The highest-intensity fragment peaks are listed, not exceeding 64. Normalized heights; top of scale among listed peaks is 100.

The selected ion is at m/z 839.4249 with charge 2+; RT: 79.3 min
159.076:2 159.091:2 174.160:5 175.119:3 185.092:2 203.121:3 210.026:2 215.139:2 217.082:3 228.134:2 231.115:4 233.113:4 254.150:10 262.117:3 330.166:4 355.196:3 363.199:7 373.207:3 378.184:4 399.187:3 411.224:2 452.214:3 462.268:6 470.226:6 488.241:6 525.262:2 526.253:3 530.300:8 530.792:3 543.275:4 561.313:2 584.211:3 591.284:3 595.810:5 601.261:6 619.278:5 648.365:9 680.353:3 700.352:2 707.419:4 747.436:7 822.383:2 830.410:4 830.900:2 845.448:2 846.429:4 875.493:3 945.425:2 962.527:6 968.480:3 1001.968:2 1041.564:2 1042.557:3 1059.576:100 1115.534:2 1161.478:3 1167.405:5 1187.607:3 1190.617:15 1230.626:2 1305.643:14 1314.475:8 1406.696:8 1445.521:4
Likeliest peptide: ASLTDMPSQVSVVSTR - almost certain
Elemental formula: C69H120N20O26S
Calculated monoisotopic mass: 1676.8403 Da
Precursor mass error: -3.0 ppm
Share of listed intensity explained: 72%
Backbone bonds with an ion: 12 of 15
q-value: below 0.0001
Peak identities:
159.076,b2
175.119,y1
185.092,int. PS
215.139,int. LT
217.082,int. TD
228.134,int. QV
254.150,b3-H2O
330.166,int. LTD
355.196,b4-H2O
363.199,y3
373.207,b4
462.268,y4
470.226,b5-H2O
488.241,b5
530.300,y10++
591.284,a6
595.810,y11++
601.261,b6-H2O
619.278,b6
648.365,y6
747.436,y7
830.410,precursor-H2O++
830.900,precursor-NH3++
875.493,y8
962.527,y9
1041.564,y10-H2O
1042.557,y10-NH3
1059.576,y10
1190.617,y11
1305.643,y12
1406.696,y13

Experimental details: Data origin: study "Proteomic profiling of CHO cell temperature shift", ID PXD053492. The biological source of the sample is Cricetulus griseus. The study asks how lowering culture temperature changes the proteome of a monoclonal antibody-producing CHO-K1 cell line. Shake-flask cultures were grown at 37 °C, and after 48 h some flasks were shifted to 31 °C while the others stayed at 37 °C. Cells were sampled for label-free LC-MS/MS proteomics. Sample conditions: strain: CHO-K1 (monoclonal antibody producing); material: cells; medium: SFM-II; treatment: temperature shift to 31 °C. The digest was prepared with trypsin. Fragmentation was carried out by HCD, with Orbitrap Eclipse as the instrument.